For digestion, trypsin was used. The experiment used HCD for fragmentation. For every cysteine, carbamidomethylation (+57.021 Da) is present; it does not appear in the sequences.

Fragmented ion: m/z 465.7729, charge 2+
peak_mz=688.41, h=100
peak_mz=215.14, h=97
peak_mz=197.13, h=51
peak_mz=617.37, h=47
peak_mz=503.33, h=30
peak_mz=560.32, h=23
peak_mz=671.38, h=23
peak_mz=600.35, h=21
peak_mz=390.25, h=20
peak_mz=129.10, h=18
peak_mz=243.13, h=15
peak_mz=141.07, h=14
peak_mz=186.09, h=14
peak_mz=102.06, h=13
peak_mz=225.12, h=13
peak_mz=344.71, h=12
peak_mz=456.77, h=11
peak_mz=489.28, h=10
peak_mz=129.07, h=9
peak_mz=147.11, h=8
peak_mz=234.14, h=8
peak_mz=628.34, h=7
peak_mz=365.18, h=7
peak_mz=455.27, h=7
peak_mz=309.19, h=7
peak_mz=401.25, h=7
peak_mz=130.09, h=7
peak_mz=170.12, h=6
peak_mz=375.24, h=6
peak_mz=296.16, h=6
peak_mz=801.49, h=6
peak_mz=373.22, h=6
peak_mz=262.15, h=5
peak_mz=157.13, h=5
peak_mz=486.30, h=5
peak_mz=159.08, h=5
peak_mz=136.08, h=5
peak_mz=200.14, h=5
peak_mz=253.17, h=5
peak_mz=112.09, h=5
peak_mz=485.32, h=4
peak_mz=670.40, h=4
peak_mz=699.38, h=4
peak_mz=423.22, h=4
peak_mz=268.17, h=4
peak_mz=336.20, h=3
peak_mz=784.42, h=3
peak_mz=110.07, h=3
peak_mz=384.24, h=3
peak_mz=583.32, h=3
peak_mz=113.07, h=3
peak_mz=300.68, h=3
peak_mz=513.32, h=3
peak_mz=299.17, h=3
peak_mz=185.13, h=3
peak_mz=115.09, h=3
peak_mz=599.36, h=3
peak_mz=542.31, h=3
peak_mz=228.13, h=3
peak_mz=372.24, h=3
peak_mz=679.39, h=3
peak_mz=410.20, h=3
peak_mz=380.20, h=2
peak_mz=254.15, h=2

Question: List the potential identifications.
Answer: ELANIRSK
Est. probability: 99%

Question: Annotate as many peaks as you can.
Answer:
147.11,y1
234.14,y2
390.25,y3
503.33,y4
617.37,y5
309.19,y5^2
688.41,y6
344.71,y6^2
801.49,y7
401.25,y7^2
243.13,b2
784.42,b7
129.10,y1-H2O
130.09,y1-NH3
372.24,y3-H2O
373.22,y3-NH3
485.32,y4-H2O
486.30,y4-NH3
599.36,y5-H2O
600.35,y5-NH3
300.68,y5-NH3^2
670.40,y6-H2O
671.38,y6-NH3
336.20,y6-NH3^2
225.12,b2-H2O
296.16,b3-H2O
410.20,b4-H2O
679.39,b6-H2O
102.06,a1
215.14,a2
456.77,p-H2O^2
157.13,internal-LA-CO
185.13,internal-LA
186.09,internal-AN
200.14,internal-NI-CO
228.13,internal-NI
299.17,internal-LAN
384.24,internal-NIR
455.27,internal-ANIR
112.09,imm(R-NH3)